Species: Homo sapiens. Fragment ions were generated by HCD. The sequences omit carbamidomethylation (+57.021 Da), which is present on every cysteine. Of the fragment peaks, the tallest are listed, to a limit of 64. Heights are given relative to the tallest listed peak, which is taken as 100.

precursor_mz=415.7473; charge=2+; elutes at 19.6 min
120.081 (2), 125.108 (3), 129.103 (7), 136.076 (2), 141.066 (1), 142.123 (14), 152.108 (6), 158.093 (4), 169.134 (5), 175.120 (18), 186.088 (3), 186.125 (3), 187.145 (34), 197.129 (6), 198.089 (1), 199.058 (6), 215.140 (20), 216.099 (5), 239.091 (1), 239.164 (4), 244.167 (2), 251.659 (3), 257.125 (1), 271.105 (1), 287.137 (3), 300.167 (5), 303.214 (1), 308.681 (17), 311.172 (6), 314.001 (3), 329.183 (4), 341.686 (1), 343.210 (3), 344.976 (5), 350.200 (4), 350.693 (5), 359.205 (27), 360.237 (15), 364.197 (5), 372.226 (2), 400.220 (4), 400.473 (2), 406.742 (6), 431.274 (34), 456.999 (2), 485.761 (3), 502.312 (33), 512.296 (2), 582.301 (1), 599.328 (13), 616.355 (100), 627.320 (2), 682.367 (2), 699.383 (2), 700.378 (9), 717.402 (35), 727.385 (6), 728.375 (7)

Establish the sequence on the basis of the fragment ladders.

Since the precursor at m/z 415.7473 has charge 2+, its neutral mass is 829.480 Da.

Start at 19.018 (water plus a proton) and follow the y series from the C-terminus:
y1 175.120: +156.102 = R
y2 303.214: +128.094 = K
y3 360.237: +57.023 = G
y4 431.274: +71.037 = A
y5 502.312: +71.038 = A
y6 616.355: +114.043 = N
y7 717.402: +101.047 = T
Going from the last y ion to the whole peptide (MH+): 113.09 = L/I

The b-ion series, read from the N-terminus, with a start of 1.007 (one proton):
b2 215.140: +214.133 = a gap (could be L/I + T, in either order)
b3 329.183: +114.043 = N
b4 400.220: +71.037 = A

The peptide that matches is LTNAAGKR, with a calculated mass of 829.477 Da. Caveat: nothing in these steps tells L from I.

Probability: 99%
Fragment annotation:
  616.355 y6
  717.402 y7
  187.145 a2
  431.274 y4
  502.312 y5
  359.205 y7^2
  215.140 b2
  175.120 y1
  308.681 y6^2
  360.237 y3
  599.328 y6-NH3
  700.378 y7-NH3
  197.129 b2-H2O
  406.742 p-H2O^2
  311.172 b3-H2O
  216.099 int. TN
  350.693 y7-NH3^2
  300.167 y6-NH3^2
  329.183 b3
  400.220 b4
  158.093 y1-NH3
  350.200 y7-H2O^2
  186.088 int. NA
  251.659 y5^2
  287.137 int. TNA
  186.125 int. GK
  343.210 y3-NH3
  372.226 a4
  257.125 int. NAA
  198.089 int. TN-H2O
  303.214 y2